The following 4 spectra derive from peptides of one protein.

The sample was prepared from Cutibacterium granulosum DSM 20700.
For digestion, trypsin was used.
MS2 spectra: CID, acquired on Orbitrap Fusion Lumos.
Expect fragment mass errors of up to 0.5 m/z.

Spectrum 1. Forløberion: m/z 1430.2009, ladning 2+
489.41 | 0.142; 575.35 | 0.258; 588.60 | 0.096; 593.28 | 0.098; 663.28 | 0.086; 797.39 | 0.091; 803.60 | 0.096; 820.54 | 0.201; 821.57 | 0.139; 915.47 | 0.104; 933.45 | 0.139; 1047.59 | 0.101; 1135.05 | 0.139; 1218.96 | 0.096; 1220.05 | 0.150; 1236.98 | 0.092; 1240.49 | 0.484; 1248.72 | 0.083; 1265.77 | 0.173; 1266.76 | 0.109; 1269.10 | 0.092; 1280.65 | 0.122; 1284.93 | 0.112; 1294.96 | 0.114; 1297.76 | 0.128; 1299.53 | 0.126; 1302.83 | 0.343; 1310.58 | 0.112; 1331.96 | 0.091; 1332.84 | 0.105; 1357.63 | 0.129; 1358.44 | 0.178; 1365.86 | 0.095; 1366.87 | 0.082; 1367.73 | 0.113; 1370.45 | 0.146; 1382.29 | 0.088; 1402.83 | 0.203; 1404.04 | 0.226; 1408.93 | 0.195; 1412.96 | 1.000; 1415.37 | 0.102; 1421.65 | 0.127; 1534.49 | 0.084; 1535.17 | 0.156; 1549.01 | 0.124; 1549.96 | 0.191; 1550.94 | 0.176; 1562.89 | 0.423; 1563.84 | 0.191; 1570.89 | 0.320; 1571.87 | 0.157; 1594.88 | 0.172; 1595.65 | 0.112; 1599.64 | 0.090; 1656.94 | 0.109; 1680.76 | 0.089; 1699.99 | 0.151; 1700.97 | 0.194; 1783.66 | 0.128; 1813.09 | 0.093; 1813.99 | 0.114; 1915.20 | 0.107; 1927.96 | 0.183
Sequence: ENHPDVQINLHC[+57.0215]HSTTGVTMVTLQK (0.99)
Interpreted peaks:
489.41 | 0.142 <y4>; 575.35 | 0.258 <b5-H2O>; 588.60 | 0.096 <y5>; 593.28 | 0.098 <b5>; 663.28 | 0.086 <?>; 797.39 | 0.091 <?>; 803.60 | 0.096 <?>; 820.54 | 0.201 <y7 or b7>; 821.57 | 0.139 <?>; 915.47 | 0.104 <b8-H2O>; 933.45 | 0.139 <b8>; 1047.59 | 0.101 <b9>; 1135.05 | 0.139 <?>; 1218.96 | 0.096 <?>; 1220.05 | 0.150 <?>; 1236.98 | 0.092 <?>; 1240.49 | 0.484 <y22^2+>; 1248.72 | 0.083 <y12-NH3>; 1265.77 | 0.173 <y12>; 1266.76 | 0.109 <y12 isotope>; 1269.10 | 0.092 <?>; 1280.65 | 0.122 <b11-NH3>; 1284.93 | 0.112 <?>; 1294.96 | 0.114 <?>; 1297.76 | 0.128 <b11>; 1299.53 | 0.126 <?>; 1302.83 | 0.343 <?>; 1310.58 | 0.112 <?>; 1331.96 | 0.091 <?>; 1332.84 | 0.105 <?>; 1357.63 | 0.129 <?>; 1358.44 | 0.178 <?>; 1365.86 | 0.095 <y24^2+>; 1366.87 | 0.082 <?>; 1367.73 | 0.113 <?>; 1370.45 | 0.146 <?>; 1382.29 | 0.088 <?>; 1402.83 | 0.203 <y13>; 1404.04 | 0.226 <?>; 1408.93 | 0.195 <?>; 1412.96 | 1.000 <?>; 1415.37 | 0.102 <?>; 1421.65 | 0.127 <?>; 1534.49 | 0.084 <?>; 1535.17 | 0.156 <?>; 1549.01 | 0.124 <?>; 1549.96 | 0.191 <?>; 1550.94 | 0.176 <?>; 1562.89 | 0.423 <y14>; 1563.84 | 0.191 <y14 isotope>; 1570.89 | 0.320 <?>; 1571.87 | 0.157 <?>; 1594.88 | 0.172 <b13>; 1595.65 | 0.112 <?>; 1599.64 | 0.090 <?>; 1656.94 | 0.109 <?>; 1680.76 | 0.089 <?>; 1699.99 | 0.151 <y15>; 1700.97 | 0.194 <y15 isotope>; 1783.66 | 0.128 <?>; 1813.09 | 0.093 <y16>; 1813.99 | 0.114 <y16 isotope>; 1915.20 | 0.107 <?>; 1927.96 | 0.183 <?>

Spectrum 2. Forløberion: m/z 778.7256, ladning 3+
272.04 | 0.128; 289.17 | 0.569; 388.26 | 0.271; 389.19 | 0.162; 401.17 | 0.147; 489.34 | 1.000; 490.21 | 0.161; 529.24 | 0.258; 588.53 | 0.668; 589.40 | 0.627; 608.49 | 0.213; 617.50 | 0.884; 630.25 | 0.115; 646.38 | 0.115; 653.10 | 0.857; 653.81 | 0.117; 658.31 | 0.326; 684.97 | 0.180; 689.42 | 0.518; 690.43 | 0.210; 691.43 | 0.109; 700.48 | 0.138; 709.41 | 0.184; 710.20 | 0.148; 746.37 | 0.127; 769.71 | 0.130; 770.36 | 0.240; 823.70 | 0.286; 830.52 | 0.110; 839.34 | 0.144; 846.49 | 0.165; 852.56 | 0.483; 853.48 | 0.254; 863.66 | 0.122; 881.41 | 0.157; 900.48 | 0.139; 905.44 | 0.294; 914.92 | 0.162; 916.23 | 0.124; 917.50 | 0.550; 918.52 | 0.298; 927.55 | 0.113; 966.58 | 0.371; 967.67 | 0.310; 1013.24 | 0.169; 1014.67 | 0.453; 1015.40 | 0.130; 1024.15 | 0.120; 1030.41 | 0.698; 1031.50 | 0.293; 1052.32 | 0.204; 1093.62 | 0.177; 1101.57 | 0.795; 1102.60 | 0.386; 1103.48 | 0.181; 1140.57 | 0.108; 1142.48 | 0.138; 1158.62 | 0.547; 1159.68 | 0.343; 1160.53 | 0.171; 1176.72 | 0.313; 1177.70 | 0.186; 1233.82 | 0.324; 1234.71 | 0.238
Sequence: AEAEGAESTAIAGPINYTVTVGGR (0.99)
Interpreted peaks:
272.04 | 0.128 <?>; 289.17 | 0.569 <y3>; 388.26 | 0.271 <y4>; 389.19 | 0.162 <?>; 401.17 | 0.147 <b4>; 489.34 | 1.000 <y5>; 490.21 | 0.161 <y5 isotope>; 529.24 | 0.258 <b6>; 588.53 | 0.668 <y6>; 589.40 | 0.627 <?>; 608.49 | 0.213 <?>; 617.50 | 0.884 <y12^2+>; 630.25 | 0.115 <?>; 646.38 | 0.115 <?>; 653.10 | 0.857 <y13^2+>; 653.81 | 0.117 <?>; 658.31 | 0.326 <b7>; 684.97 | 0.180 <b15^2+>; 689.42 | 0.518 <y7>; 690.43 | 0.210 <y7 isotope>; 691.43 | 0.109 <?>; 700.48 | 0.138 <y14-H2O^2+>; 709.41 | 0.184 <y14^2+>; 710.20 | 0.148 <?>; 746.37 | 0.127 <?>; 769.71 | 0.130 <?>; 770.36 | 0.240 <?>; 823.70 | 0.286 <b17^2+>; 830.52 | 0.110 <?>; 839.34 | 0.144 <y17^2+>; 846.49 | 0.165 <b9>; 852.56 | 0.483 <y8>; 853.48 | 0.254 <y8 isotope>; 863.66 | 0.122 <?>; 881.41 | 0.157 <?>; 900.48 | 0.139 <?>; 905.44 | 0.294 <?>; 914.92 | 0.162 <?>; 916.23 | 0.124 <?>; 917.50 | 0.550 <b10>; 918.52 | 0.298 <b10 isotope>; 927.55 | 0.113 <?>; 966.58 | 0.371 <y9>; 967.67 | 0.310 <?>; 1013.24 | 0.169 <?>; 1014.67 | 0.453 <b21-H2O^2+>; 1015.40 | 0.130 <?>; 1024.15 | 0.120 <?>; 1030.41 | 0.698 <b11>; 1031.50 | 0.293 <b11 isotope>; 1052.32 | 0.204 <b22^2+>; 1093.62 | 0.177 <?>; 1101.57 | 0.795 <b12>; 1102.60 | 0.386 <b12 isotope>; 1103.48 | 0.181 <?>; 1140.57 | 0.108 <b13-H2O>; 1142.48 | 0.138 <?>; 1158.62 | 0.547 <b13>; 1159.68 | 0.343 <b13 isotope>; 1160.53 | 0.171 <?>; 1176.72 | 0.313 <y11>; 1177.70 | 0.186 <y11 isotope>; 1233.82 | 0.324 <y12>; 1234.71 | 0.238 <y12 isotope>

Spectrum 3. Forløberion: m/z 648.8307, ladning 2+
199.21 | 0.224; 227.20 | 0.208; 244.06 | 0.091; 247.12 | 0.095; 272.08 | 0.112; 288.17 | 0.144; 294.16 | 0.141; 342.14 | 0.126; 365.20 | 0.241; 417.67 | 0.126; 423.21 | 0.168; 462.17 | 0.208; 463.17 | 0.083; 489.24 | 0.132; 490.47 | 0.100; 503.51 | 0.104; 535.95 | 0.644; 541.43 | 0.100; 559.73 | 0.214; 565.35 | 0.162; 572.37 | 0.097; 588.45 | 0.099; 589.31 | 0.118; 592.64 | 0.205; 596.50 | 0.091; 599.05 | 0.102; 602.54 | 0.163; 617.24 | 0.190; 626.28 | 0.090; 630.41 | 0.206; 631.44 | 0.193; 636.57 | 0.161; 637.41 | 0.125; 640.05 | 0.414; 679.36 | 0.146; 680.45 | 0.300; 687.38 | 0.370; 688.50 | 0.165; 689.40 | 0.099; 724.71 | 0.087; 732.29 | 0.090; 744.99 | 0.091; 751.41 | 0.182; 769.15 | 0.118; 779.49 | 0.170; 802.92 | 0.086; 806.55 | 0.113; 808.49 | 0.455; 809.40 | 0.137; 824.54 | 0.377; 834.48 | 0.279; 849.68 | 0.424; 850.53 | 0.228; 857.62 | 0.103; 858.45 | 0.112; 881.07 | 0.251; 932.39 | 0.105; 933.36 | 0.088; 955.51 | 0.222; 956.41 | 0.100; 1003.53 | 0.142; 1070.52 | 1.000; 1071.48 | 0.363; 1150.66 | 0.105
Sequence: LIDM[+15.9949]GADSIAFK (0.99)
Interpreted peaks:
199.21 | 0.224 <a2>; 227.20 | 0.208 <b2>; 244.06 | 0.091 <?>; 247.12 | 0.095 <?>; 272.08 | 0.112 <?>; 288.17 | 0.144 <?>; 294.16 | 0.141 <y2>; 342.14 | 0.126 <b3>; 365.20 | 0.241 <y3>; 417.67 | 0.126 <?>; 423.21 | 0.168 <?>; 462.17 | 0.208 <?>; 463.17 | 0.083 <?>; 489.24 | 0.132 <b4>; 490.47 | 0.100 <?>; 503.51 | 0.104 <?>; 535.95 | 0.644 <y10^2+>; 541.43 | 0.100 <?>; 559.73 | 0.214 <?>; 565.35 | 0.162 <y5>; 572.37 | 0.097 <?>; 588.45 | 0.099 <?>; 589.31 | 0.118 <a6>; 592.64 | 0.205 <?>; 596.50 | 0.091 <?>; 599.05 | 0.102 <?>; 602.54 | 0.163 <?>; 617.24 | 0.190 <b6>; 626.28 | 0.090 <?>; 630.41 | 0.206 <?>; 631.44 | 0.193 <?>; 636.57 | 0.161 <?>; 637.41 | 0.125 <?>; 640.05 | 0.414 <p-H2O^2+>; 679.36 | 0.146 <?>; 680.45 | 0.300 <y6>; 687.38 | 0.370 <?>; 688.50 | 0.165 <?>; 689.40 | 0.099 <?>; 724.71 | 0.087 <?>; 732.29 | 0.090 <b7>; 744.99 | 0.091 <?>; 751.41 | 0.182 <y7>; 769.15 | 0.118 <?>; 779.49 | 0.170 <?>; 802.92 | 0.086 <?>; 806.55 | 0.113 <?>; 808.49 | 0.455 <y8>; 809.40 | 0.137 <y8 isotope>; 824.54 | 0.377 <?>; 834.48 | 0.279 <?>; 849.68 | 0.424 <?>; 850.53 | 0.228 <?>; 857.62 | 0.103 <?>; 858.45 | 0.112 <?>; 881.07 | 0.251 <?>; 932.39 | 0.105 <b9>; 933.36 | 0.088 <?>; 955.51 | 0.222 <y9>; 956.41 | 0.100 <y9 isotope>; 1003.53 | 0.142 <b10>; 1070.52 | 1.000 <y10>; 1071.48 | 0.363 <y10 isotope>; 1150.66 | 0.105 <b11>

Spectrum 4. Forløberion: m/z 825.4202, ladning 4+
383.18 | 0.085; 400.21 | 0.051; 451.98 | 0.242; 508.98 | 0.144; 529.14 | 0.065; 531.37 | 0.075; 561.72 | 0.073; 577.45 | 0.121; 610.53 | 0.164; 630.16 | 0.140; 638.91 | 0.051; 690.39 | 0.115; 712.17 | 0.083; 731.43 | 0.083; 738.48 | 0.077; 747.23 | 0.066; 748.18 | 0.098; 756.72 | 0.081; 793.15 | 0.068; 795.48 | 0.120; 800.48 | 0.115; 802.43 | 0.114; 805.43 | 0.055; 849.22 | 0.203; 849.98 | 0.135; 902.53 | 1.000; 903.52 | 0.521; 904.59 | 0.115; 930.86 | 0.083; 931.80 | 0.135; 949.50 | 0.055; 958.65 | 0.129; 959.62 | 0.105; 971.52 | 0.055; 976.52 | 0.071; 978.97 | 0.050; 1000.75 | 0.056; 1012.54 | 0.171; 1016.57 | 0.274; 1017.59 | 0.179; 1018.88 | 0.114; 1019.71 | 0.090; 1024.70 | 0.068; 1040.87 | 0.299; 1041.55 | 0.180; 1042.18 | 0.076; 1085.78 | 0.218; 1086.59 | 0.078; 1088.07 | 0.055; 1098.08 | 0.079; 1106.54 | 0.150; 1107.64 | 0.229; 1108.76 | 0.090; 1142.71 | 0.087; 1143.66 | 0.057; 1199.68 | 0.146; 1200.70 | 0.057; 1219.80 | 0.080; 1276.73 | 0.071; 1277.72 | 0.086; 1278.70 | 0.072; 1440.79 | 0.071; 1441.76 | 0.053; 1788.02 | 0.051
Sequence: NLTAEFADLMLGYYGKPIGDLNPDIVEMAK (0.99)
Interpreted peaks:
383.18 | 0.085 <b4-NH3>; 400.21 | 0.051 <b4>; 451.98 | 0.242 <y8^2+>; 508.98 | 0.144 <y9^2+>; 529.14 | 0.065 <?>; 531.37 | 0.075 <?>; 561.72 | 0.073 <?>; 577.45 | 0.121 <y5>; 610.53 | 0.164 <b11^2+>; 630.16 | 0.140 <?>; 638.91 | 0.051 <b12^2+>; 690.39 | 0.115 <y6>; 712.17 | 0.083 <?>; 731.43 | 0.083 <?>; 738.48 | 0.077 <?>; 747.23 | 0.066 <?>; 748.18 | 0.098 <?>; 756.72 | 0.081 <y14^2+>; 793.15 | 0.068 <?>; 795.48 | 0.120 <?>; 800.48 | 0.115 <?>; 802.43 | 0.114 <?>; 805.43 | 0.055 <y7>; 849.22 | 0.203 <y16^2+>; 849.98 | 0.135 <?>; 902.53 | 1.000 <y8>; 903.52 | 0.521 <y8 isotope>; 904.59 | 0.115 <?>; 930.86 | 0.083 <y17^2+>; 931.80 | 0.135 <?>; 949.50 | 0.055 <?>; 958.65 | 0.129 <?>; 959.62 | 0.105 <?>; 971.52 | 0.055 <?>; 976.52 | 0.071 <?>; 978.97 | 0.050 <?>; 1000.75 | 0.056 <?>; 1012.54 | 0.171 <?>; 1016.57 | 0.274 <y9>; 1017.59 | 0.179 <y9 isotope>; 1018.88 | 0.114 <?>; 1019.71 | 0.090 <?>; 1024.70 | 0.068 <y28^3+>; 1040.87 | 0.299 <y19^2+>; 1041.55 | 0.180 <?>; 1042.18 | 0.076 <?>; 1085.78 | 0.218 <b20^2+>; 1086.59 | 0.078 <?>; 1088.07 | 0.055 <y20-H2O^2+>; 1098.08 | 0.079 <?>; 1106.54 | 0.150 <b10>; 1107.64 | 0.229 <?>; 1108.76 | 0.090 <?>; 1142.71 | 0.087 <?>; 1143.66 | 0.057 <?>; 1199.68 | 0.146 <?>; 1200.70 | 0.057 <?>; 1219.80 | 0.080 <?>; 1276.73 | 0.071 <?>; 1277.72 | 0.086 <?>; 1278.70 | 0.072 <?>; 1440.79 | 0.071 <?>; 1441.76 | 0.053 <?>; 1788.02 | 0.051 <b16>

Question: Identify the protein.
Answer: Oxaloacetate decarboxylase (H641_04583, U1FCV3).

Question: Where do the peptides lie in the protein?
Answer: LIDMGADSIAFK (165-176), ENHPDVQINLHCHSTTGVTMVTLQK (196-220), NLTAEFADLMLGYYGKPIGDLNPDIVEMAK (363-392), AEAEGAESTAIAGPINYTVTVGGR (465-488).

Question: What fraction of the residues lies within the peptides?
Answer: 18%, that is 91 of 497 residues.